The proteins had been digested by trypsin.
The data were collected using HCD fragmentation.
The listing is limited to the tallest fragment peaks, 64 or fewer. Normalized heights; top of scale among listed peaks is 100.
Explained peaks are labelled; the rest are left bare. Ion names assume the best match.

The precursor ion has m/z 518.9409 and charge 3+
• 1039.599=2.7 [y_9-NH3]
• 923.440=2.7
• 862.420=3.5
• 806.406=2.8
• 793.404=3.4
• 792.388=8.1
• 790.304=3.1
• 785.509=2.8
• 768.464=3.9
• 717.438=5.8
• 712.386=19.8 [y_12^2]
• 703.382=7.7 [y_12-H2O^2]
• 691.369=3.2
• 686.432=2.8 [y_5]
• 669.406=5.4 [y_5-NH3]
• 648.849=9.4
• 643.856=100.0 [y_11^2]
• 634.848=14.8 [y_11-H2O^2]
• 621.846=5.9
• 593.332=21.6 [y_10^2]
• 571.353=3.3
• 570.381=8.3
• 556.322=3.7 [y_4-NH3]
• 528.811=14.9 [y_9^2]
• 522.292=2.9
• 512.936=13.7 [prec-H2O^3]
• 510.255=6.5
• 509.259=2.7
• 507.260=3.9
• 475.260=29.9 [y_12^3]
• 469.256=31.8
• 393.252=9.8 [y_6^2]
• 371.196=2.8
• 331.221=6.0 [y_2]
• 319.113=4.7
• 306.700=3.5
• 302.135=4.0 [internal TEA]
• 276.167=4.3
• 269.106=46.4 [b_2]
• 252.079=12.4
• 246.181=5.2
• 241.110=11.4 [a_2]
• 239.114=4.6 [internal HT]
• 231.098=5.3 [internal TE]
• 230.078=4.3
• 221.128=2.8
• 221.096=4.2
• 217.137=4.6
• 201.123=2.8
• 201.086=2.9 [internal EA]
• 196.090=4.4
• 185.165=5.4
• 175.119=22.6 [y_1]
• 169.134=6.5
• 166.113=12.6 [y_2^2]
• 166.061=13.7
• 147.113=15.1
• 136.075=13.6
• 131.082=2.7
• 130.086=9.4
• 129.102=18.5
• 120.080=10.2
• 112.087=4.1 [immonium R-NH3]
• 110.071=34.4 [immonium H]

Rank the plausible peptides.
MHTEAAEVLLERR (very high)